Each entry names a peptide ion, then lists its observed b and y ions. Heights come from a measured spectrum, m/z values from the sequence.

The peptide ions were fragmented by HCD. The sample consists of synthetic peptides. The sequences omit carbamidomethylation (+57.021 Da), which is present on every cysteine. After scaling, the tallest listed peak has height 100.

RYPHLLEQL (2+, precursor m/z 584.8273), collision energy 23
132.102 / 2.0 [y1],
260.160 / 16.0 [y2],
320.172 / 8.0 [b2],
334.187 / 8.0 [b5^2],
389.203 / 10.0 [y3],
390.729 / 8.0 [b6^2],
417.224 / 1.0 [b3],
455.251 / 27.0 [b7^2],
502.287 / 7.0 [y4],
519.280 / 100.0 [b8^2],
554.283 / 13.0 [b4],
615.371 / 5.0 [y5],
667.367 / 21.0 [b5],
752.430 / 3.0 [y6],
780.452 / 28.0 [b6],
849.483 / 8.0 [y7],
909.494 / 34.0 [b7],
1037.553 / 2.0 [b8]

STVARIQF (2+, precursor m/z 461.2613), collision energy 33
189.087 / 20.0 [b2],
282.169 / 1.0 [y4^2],
288.155 / 5.0 [b3],
359.193 / 4.0 [b4],
563.330 / 40.0 [y4],
634.367 / 100.0 [y5],
733.436 / 53.0 [y6]

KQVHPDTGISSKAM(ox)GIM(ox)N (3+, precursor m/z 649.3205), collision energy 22
133.061 / 27.3 [y1],
280.096 / 72.7 [y2],
353.188 / 18.2 [b6^2],
403.711 / 9.1 [b7^2],
432.222 / 18.2 [b8^2],
450.202 / 9.1 [y4],
485.720 / 9.1 [y9^2],
488.764 / 72.7 [b9^2],
493.288 / 36.4 [b4],
532.280 / 27.3 [b10^2],
639.844 / 18.2 [b12^2],
675.362 / 18.2 [b13^2],
727.337 / 27.3 [y14^2],
748.880 / 36.4 [b14^2],
833.933 / 100.0 [b16^2],
863.437 / 9.1 [b8],
883.401 / 9.1 [y8],
907.450 / 36.4 [b17^2],
970.433 / 36.4 [y9],
976.521 / 9.1 [b9]

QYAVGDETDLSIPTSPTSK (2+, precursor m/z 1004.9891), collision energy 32
234.145 / 3.0 [y2],
292.129 / 16.0 [b2],
335.193 / 2.0 [y3],
363.166 / 27.0 [b3],
432.245 / 25.0 [y4],
462.235 / 3.0 [b4],
519.277 / 12.0 [y5],
620.325 / 3.0 [y6],
717.378 / 100.0 [y7],
830.462 / 8.0 [y8],
917.494 / 9.0 [y9],
1030.578 / 5.0 [y10],
1145.605 / 4.0 [y11],
1246.652 / 5.0 [y12],
1375.695 / 3.0 [y13],
1490.701 / 2.0 [b14],
1547.744 / 10.0 [y15],
1646.812 / 2.0 [y16],
1717.849 / 2.0 [y17]

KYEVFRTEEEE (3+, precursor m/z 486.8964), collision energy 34
148.060 / 100.0 [y1],
277.103 / 2.0 [y2],
292.166 / 6.0 [b2],
412.227 / 4.0 [b6^2],
421.208 / 7.0 [b3],
462.751 / 3.0 [b7^2],
520.277 / 5.0 [b4],
527.272 / 12.0 [b8^2],
591.793 / 16.0 [b9^2],
656.314 / 7.0 [b10^2],
792.337 / 3.0 [y6],
1053.536 / 1.0 [b8]

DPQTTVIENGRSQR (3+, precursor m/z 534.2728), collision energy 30
175.119 / 15.0 [y1],
213.087 / 33.0 [b2],
302.170 / 100.0 [y5^2],
303.178 / 3.0 [y2],
341.146 / 20.0 [b3],
359.191 / 7.0 [y6^2],
390.210 / 3.0 [y3],
423.712 / 7.0 [y7^2],
442.193 / 14.0 [b4],
480.254 / 28.0 [y8^2],
529.789 / 30.0 [y9^2],
543.241 / 2.0 [b5],
580.313 / 53.0 [y10^2],
603.332 / 15.0 [y5],
630.836 / 88.0 [y11^2],
642.309 / 3.0 [b6],
694.866 / 40.0 [y12^2],
743.392 / 2.0 [y13^2]

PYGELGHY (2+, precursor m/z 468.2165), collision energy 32
182.081 / 14.0 [y1],
261.123 / 21.0 [b2],
318.145 / 9.0 [b3],
319.140 / 80.0 [y2],
376.162 / 52.0 [y3],
377.680 / 5.0 [b7^2],
447.187 / 11.0 [b4],
489.246 / 30.0 [y4],
560.271 / 2.0 [b5],
617.293 / 8.0 [b6],
618.288 / 9.0 [y5],
675.310 / 100.0 [y6],
754.352 / 4.0 [b7],
838.373 / 85.0 [y7]

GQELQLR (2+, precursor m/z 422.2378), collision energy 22
175.119 / 8.0 [y1],
186.087 / 57.0 [b2],
288.203 / 14.0 [y2],
315.130 / 14.0 [b3],
393.727 / 3.0 [y6^2],
416.262 / 26.0 [y3],
428.214 / 3.0 [b4],
529.346 / 37.0 [y4],
658.388 / 100.0 [y5]